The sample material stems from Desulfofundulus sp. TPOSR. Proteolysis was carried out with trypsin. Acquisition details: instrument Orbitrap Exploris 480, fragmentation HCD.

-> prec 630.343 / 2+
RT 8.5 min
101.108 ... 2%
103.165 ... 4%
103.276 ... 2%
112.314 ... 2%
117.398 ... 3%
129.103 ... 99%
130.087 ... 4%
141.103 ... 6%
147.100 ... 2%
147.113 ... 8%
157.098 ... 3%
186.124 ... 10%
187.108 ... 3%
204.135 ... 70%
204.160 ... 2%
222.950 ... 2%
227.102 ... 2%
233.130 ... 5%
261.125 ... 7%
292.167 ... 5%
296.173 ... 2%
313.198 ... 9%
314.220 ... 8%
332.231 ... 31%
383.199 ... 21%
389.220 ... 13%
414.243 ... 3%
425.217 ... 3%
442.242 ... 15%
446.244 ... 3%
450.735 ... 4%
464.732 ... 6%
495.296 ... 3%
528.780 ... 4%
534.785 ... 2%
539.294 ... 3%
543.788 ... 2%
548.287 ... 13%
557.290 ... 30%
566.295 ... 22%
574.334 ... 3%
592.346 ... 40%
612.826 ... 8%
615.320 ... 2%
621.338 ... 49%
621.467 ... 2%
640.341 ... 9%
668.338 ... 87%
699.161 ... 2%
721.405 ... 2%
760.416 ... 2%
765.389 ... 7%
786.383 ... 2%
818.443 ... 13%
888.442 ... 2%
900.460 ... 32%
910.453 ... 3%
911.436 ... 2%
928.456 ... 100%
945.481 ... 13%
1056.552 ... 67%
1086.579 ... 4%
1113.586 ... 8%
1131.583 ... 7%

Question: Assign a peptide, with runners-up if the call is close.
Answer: GVREPEPYKGK, high, 99%

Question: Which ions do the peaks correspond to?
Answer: y1 at 147.113; y2 at 204.135; y3 at 332.231; y4 at 495.296; y5 at 592.346; y7 at 818.443; b2 at 157.098; b3 at 313.198; b4 at 442.242; b5 at 539.294; b6 at 668.338; b7 at 765.389; b7(2+) at 383.199; b8 at 928.456; b8(2+) at 464.732; b9 at 1056.552; b9(2+) at 528.780; b10(2+) at 557.290; y1-17 at 130.087; y2-18 at 186.124; y2-17 at 187.108; y3-18 at 314.220; y9-17(2+) at 543.788; b3-17 at 296.173; b4-17 at 425.217; b8-18 at 910.453; b8-17 at 911.436; b10-18(2+) at 548.287; a2 at 129.103; a6 at 640.341; a8 at 900.460; precursor-18(2+) at 621.338; internal-EP at 227.102; internal-PY-28 at 233.130; internal-PY at 261.125; internal-YK at 292.167; internal-PYK at 389.220; internal-PYKG at 446.244; internal-PEPYK at 615.320; imm(K) at 101.108

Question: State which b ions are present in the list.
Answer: b2, b3, b4, b5, b6, b7, b8, b9 and b10.

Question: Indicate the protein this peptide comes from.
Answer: Large ribosomal subunit protein uL6 (rplF, A0A1M6G997, Desulfofundulus thermosubterraneus), residues 151 to 161.